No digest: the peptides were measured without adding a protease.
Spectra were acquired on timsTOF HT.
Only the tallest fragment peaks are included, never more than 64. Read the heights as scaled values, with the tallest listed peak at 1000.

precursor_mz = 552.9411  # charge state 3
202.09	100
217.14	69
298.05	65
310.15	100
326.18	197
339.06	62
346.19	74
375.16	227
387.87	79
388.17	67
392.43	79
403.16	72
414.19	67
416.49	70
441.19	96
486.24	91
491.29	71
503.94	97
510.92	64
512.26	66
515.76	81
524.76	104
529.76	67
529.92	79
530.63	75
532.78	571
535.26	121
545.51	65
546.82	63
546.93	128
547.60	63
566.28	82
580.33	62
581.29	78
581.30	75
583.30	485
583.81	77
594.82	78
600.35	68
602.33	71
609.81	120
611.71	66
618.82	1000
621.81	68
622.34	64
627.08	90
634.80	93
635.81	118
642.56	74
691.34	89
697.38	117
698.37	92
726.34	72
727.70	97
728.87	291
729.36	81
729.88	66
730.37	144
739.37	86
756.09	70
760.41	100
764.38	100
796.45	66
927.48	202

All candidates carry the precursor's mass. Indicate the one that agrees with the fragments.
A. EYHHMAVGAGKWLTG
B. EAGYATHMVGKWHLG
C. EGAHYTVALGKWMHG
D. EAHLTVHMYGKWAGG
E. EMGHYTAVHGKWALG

Answer: B (EAGYATHMVGKWHLG).

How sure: 99%
Annotation:
- internal-ATH, 310.15
- y3, 326.18
- b4-H2O, 403.16
- internal-ATHM, 441.19
- y13(3+), 486.24
- y4, 512.26
- y9(2+), 532.78
- precursor-H2O(3+), 546.93
- y10(2+), 583.30
- y11-H2O(2+), 609.81
- y11(2+), 618.82
- y12-H2O(2+), 691.34
- y6, 697.38
- b13-NH3(2+), 726.34
- y13(2+), 728.87
- y14(2+), 764.38
- y7, 796.45
- y8, 927.48